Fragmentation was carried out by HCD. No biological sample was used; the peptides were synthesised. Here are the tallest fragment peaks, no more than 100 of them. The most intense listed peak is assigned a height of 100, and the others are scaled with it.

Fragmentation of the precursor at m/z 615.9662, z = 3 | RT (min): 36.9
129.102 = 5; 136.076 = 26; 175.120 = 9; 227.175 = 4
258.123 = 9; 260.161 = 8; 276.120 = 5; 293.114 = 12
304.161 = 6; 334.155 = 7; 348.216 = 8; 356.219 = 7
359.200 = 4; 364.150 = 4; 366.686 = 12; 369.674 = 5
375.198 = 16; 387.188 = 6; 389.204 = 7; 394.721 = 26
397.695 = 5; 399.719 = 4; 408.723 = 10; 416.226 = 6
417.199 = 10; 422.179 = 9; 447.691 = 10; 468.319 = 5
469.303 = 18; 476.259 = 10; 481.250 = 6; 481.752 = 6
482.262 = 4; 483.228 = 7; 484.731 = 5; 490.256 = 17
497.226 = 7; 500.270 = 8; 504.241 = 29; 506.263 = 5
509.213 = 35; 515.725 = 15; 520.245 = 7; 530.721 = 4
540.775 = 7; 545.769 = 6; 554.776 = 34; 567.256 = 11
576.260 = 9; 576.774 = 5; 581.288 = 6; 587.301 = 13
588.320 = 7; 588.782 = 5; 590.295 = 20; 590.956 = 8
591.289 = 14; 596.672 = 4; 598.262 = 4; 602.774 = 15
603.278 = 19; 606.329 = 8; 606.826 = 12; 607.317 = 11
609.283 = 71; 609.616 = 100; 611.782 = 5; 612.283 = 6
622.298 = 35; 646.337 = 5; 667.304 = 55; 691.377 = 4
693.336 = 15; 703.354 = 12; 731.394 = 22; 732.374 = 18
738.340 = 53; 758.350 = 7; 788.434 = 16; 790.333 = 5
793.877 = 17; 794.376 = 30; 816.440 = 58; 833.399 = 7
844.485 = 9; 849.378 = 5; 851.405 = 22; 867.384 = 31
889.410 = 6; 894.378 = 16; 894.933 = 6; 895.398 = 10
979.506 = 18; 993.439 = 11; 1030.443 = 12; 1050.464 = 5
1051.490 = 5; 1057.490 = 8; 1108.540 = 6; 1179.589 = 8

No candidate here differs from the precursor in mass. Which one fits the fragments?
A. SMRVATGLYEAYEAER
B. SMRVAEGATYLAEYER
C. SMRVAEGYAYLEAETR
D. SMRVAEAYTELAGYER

Option A: SMRVATGLYEAYEAER. Matched b and y ions by option: 21 for A, 6 for B, 2 for C and 2 for D.

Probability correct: 99%
Fragment matches: 136.076 imm Y; 175.120 y1; 304.161 y2; 334.155 y5++; 364.150 int(YEA); 369.674 y6++; 375.198 y3; 399.719 b8-H2O++; 408.723 b8++; 481.250 b9-H2O++; 481.752 b9-H2O++ isotope; 490.256 b9++; 504.241 y4; 515.725 y8++; 545.769 b10-H2O++; 554.776 b10++; 581.288 b11-H2O++; 590.295 b11++; 646.337 b6; 667.304 y5; 703.354 b7; 738.340 y6; 816.440 b8; 849.378 y7-H2O; 867.384 y7; 979.506 b9; 1030.443 y8; 1108.540 b10; 1179.589 b11